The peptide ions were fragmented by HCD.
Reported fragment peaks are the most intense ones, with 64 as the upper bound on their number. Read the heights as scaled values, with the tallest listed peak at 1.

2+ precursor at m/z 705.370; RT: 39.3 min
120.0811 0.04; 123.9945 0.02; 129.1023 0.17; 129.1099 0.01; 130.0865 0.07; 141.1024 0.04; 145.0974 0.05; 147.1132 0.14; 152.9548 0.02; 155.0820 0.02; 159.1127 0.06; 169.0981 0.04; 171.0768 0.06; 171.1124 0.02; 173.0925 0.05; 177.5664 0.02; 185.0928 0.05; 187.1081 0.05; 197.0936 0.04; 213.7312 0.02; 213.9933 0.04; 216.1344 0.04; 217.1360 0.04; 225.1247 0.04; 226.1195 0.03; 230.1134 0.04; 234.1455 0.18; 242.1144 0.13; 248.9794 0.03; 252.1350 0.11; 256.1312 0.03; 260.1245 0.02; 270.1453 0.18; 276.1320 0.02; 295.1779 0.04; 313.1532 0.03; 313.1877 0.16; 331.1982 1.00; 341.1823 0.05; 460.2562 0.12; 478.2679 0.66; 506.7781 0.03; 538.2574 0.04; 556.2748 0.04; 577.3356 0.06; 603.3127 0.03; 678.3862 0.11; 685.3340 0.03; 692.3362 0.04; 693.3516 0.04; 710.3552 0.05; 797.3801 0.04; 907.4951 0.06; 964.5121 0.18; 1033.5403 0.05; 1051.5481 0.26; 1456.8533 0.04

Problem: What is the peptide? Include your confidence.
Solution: VSTASGTQTVFPSK (99%)

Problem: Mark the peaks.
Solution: {"120.0811": "Imm-F", "129.1023": "y1-H2O", "130.0865": "y1-NH3", "145.0974": "TA-CO internal", "147.1132": "y1", "155.0820": "TA-H2O internal", "159.1127": "a2", "169.0981": "b2-H2O", "173.0925": "TA internal", "185.0928": "PS internal", "187.1081": "b2", "216.1344": "y2-H2O", "230.1134": "TQ internal", "234.1455": "y2", "242.1144": "STA-H2O internal", "260.1245": "STA internal", "270.1453": "b3-H2O", "313.1877": "y3-H2O", "331.1982": "y3", "341.1823": "b4-H2O", "460.2562": "y4-H2O", "478.2679": "y4", "577.3356": "y5", "603.3127": "y12-H2O++", "678.3862": "y6", "907.4951": "y8", "964.5121": "y9", "1033.5403": "y10-H2O", "1051.5481": "y10"}

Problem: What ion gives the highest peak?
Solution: The peak at m/z 331.1982 is the ion y3, which here means the last 3 residues (PSK), charge 1+.

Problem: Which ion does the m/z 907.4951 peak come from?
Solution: m/z 907.4951 is labelled y8, which refers to the last 8 residues (TQTVFPSK), charge 1+.

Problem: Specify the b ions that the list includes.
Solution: b2.

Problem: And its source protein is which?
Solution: E3 ubiquitin-protein ligase SH3RF2 (SH3RF2, Q8TEC5), residues 716 to 729.